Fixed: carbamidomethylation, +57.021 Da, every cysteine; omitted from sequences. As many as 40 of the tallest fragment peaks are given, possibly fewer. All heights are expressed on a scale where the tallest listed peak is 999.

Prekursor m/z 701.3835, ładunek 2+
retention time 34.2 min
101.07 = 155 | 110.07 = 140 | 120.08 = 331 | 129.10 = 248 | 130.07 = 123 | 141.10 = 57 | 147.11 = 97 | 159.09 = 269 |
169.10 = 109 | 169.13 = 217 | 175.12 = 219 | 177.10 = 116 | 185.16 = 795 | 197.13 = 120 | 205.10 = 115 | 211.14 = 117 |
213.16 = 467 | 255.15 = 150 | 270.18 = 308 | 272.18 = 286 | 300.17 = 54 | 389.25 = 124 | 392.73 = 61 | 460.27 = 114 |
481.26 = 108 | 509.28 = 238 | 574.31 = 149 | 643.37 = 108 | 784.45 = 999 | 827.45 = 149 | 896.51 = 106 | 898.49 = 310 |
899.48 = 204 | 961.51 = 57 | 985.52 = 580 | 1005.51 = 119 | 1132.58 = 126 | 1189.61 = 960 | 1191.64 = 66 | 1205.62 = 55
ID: VLGFSNPINWVR (very strong)
Modified residues: none; Elemental formula: C66H100N18O16; Share of listed intensity explained: 66%; Bond coverage: 8 of 11; Protein match: m-AAA protease-interacting protein 1, mitochondrial (MAIP1, Q8WWC4); Measured neutral mass: 1400.752 Da
Assigned peaks: 120.08 -> Imm-F | 159.09 -> Imm-W | 175.12 -> y1 | 177.10 -> internal GF-28 | 185.16 -> a2 | 205.10 -> internal GF | 211.14 -> internal PI | 213.16 -> b2 | 270.18 -> b3 | 392.73 -> y6^2+ | 460.27 -> y3 | 574.31 -> y4 | 784.45 -> y6 | 898.49 -> y7 | 985.52 -> y8 | 1132.58 -> y9 | 1189.61 -> y10

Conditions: The specimen is from Homo sapiens. The fragmentation method was HCD.